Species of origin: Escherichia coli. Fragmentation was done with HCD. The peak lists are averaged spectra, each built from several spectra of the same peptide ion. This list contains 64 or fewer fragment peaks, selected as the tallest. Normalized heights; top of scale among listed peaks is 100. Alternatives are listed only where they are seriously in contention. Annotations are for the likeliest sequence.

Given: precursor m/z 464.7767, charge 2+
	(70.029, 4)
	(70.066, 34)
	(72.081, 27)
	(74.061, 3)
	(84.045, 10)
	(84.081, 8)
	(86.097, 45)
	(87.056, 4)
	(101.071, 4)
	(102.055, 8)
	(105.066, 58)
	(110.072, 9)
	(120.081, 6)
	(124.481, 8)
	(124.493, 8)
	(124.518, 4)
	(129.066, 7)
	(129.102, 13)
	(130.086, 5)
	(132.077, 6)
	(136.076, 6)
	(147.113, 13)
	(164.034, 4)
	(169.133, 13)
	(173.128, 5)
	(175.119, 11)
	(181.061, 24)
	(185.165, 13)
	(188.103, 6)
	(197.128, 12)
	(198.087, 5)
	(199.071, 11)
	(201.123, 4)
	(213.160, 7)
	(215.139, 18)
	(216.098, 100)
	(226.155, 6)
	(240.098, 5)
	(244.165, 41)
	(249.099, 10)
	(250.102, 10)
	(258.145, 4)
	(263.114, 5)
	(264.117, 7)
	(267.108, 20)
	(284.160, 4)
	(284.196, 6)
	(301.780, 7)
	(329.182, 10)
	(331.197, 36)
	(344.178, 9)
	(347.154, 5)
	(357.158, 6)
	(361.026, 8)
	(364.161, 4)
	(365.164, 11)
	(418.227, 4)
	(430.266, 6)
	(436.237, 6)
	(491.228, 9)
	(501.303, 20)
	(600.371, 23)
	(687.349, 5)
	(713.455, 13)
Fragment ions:
147.113	y1+
244.165	y2+
331.197	y3+
430.266	y4+
501.303	y5+
600.371	y6+
713.455	y7+
216.098	b2+
329.182	b3+
129.102	y1-H2O+
130.086	y1-NH3+
226.155	y2-H2O+
198.087	b2-H2O+
199.071	b2-NH3+
188.103	a2+
185.165	internal IV-CO
213.160	internal IV
258.145	internal AVS
284.160	internal VSP
284.196	internal IVA
70.066	imm. P
72.081	imm. V
84.045	imm. Q-NH3
84.081	imm. K-NH3
86.097	imm. L/I
101.071	imm. Q
Likeliest peptide: SQIVAVSPK
Reliability: 0.99
Formula: C41H73N11O13
Theoretical neutral mass: 927.5389 Da
Matched intensity: 57%
Residues whose order the peaks leave open: S1-Q2